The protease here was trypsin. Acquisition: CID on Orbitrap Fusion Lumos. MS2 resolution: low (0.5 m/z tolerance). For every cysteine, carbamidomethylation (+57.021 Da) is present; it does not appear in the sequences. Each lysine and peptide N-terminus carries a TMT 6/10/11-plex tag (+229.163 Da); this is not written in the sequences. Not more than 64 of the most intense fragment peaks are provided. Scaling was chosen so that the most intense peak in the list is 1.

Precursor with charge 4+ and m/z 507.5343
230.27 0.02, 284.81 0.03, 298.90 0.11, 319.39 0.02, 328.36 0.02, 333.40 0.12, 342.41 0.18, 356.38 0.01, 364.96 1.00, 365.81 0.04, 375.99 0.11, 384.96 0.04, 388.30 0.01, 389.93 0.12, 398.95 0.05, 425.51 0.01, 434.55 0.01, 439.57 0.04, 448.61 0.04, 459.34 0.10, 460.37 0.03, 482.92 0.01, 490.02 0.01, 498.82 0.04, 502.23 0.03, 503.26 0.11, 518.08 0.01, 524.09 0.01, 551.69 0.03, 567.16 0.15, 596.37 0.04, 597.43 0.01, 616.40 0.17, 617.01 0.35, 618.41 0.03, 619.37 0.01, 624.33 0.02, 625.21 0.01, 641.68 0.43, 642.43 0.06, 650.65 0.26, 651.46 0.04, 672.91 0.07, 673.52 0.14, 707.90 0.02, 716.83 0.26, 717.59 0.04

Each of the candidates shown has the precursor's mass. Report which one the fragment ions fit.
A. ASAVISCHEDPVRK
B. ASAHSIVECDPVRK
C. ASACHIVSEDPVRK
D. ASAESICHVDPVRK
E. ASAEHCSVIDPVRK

ASAHSIVECDPVRK, choice B. Match counts for b and y ions: 7 for A, 17 for B, 8 for C, 7 for D and 10 for E.

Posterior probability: 0.99
Peak annotations: 298.90 = b4++; 342.41 = b5++; 364.96 = y4++; 398.95 = b6++; 459.34 = b3; 460.37 = b3 M+1; 503.26 = parent-H2O++++; 567.16 = y7++; 596.37 = b4; 597.43 = b4 M+1; 616.40 = y8++; 641.68 = b10-H2O++; 650.65 = b10++; 672.91 = y9++; 716.83 = y10++